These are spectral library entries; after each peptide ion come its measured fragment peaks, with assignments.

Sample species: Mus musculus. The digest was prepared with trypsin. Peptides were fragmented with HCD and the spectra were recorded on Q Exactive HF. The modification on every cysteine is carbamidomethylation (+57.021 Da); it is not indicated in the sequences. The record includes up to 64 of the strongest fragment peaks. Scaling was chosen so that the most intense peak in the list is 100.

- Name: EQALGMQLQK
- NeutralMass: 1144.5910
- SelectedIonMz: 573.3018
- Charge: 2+
peak	mass/charge	Abund [%]	annotation
1	120.080	14
2	129.065	42
3	129.102	25	y1-H2O
4	130.086	14	y1-NH3
5	133.076	22
6	136.075	43
7	146.063	8
8	147.076	16
9	147.112	26	y1
10	157.133	10
11	158.092	10
12	174.058	13
13	175.118	31
14	193.096	18
15	201.122	44
16	212.102	17
17	215.138	9
18	223.070	8
19	225.097	21
20	228.097	8
21	229.117	11
22	240.096	67	b2-H2O
23	241.080	11	b2-NH3
24	242.148	12	int ALG
25	253.091	16
26	255.143	26
27	258.107	21	b2
28	258.143	12	y2-NH3
29	272.170	10
30	275.170	11	y2
31	283.137	8
32	311.133	58	b3-H2O
33	317.127	18	int GMQ
34	329.144	13	b3
35	352.189	10
36	388.253	20	y3
37	398.146	19
38	400.228	10
39	420.707	16
40	426.142	25
41	429.712	31
42	437.226	10
43	478.219	12
44	481.239	8	b5-H2O
45	487.225	8
46	487.262	25
47	513.174	15
48	516.311	10	y4
49	543.291	8
50	555.284	13
51	564.746	26
52	634.329	46
53	647.351	12	y5
54	703.351	8
55	704.372	78	y6
56	721.360	100
57	733.310	9
58	804.354	9
59	817.459	26	y7
60	858.415	14
61	888.493	39	y8
62	919.368	26
63	969.981	7
64	973.442	10
Assignment confidence: 99%

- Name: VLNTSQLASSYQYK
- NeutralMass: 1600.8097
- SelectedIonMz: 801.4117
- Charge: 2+
peak	mass/charge	Abund [%]	annotation
1	129.102	25	y1-H2O
2	130.086	11	y1-NH3
3	133.060	47
4	136.075	26	Y immonium
5	147.112	16	y1
6	156.076	11
7	159.091	18
8	171.076	15
9	172.107	17
10	173.055	16
11	175.118	18
12	185.164	100	a2
13	188.102	16	int NT-CO
14	190.081	23
15	198.086	14	int NT-H2O
16	213.159	54	b2
17	215.138	12
18	216.096	47	int NT
19	219.115	17
20	228.133	15	int LN
21	229.117	23
22	232.139	76
23	247.109	20
24	253.189	25
25	256.165	15
26	283.141	26
27	291.128	23
28	310.174	30	y2
29	327.201	27	b3
30	329.180	13	int LNT
31	341.252	14
32	399.185	12
33	421.206	11	y3-NH3
34	428.249	11	b4
35	433.189	45
36	438.233	20	y3
37	497.270	10	b5-H2O
38	601.296	25	y4
39	613.292	14
40	614.295	16
41	630.318	14
42	686.339	14
43	688.327	22	y5
44	720.379	11
45	729.386	17
46	775.359	59	y6
47	783.405	16
48	784.396	12
49	796.918	16
50	797.420	17
51	810.915	57
52	846.395	92	y7
53	887.950	13
54	938.484	12
55	951.980	42
56	952.483	55
57	959.479	61	y8
58	1070.515	23	y9-NH3
59	1087.537	35	y9
60	1117.535	25
61	1127.571	10
62	1174.568	56	y10
63	1275.612	34	y11
64	1389.663	36	y12
Assignment confidence: 99%

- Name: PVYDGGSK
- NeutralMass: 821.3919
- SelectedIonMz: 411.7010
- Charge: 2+
peak	mass/charge	Abund [%]	annotation
1	120.080	23
2	129.065	26
3	129.102	47	y1-H2O
4	130.086	16	y1-NH3
5	136.075	62	Y immonium
6	143.117	17
7	147.112	24	y1
8	167.081	9
9	169.133	100	a2
10	175.118	58
11	197.128	33	b2
12	223.107	9	y5-H2O^2+
13	240.097	16
14	240.133	17
15	244.165	10
16	257.160	16
17	282.107	17
18	286.150	12
19	299.207	10
20	304.160	21
21	314.182	9
22	316.941	16
23	317.022	10
24	325.186	29
25	332.454	12
26	334.951	14
27	336.454	14
28	338.097	20
29	342.457	16
30	348.186	24	y4
31	355.587	25
32	361.189	35
33	364.100	15
34	364.594	12
35	367.818	10
36	369.125	13
37	369.465	10
38	373.106	9
39	373.463	13
40	379.467	10
41	382.675	9
42	383.238	27
43	393.138	15	int YDGG
44	394.207	22
45	406.681	9
46	417.244	79
47	431.184	10
48	455.193	11
49	463.213	9	y5
50	492.699	9
51	501.706	10
52	522.719	12
53	524.249	10
54	525.250	24
55	543.729	9
56	544.226	10
57	552.734	33
58	560.322	12
59	624.321	18
60	626.275	59	y6
61	657.374	13
62	675.304	9
63	721.370	10
64	725.343	31	y7
Assignment confidence: 99%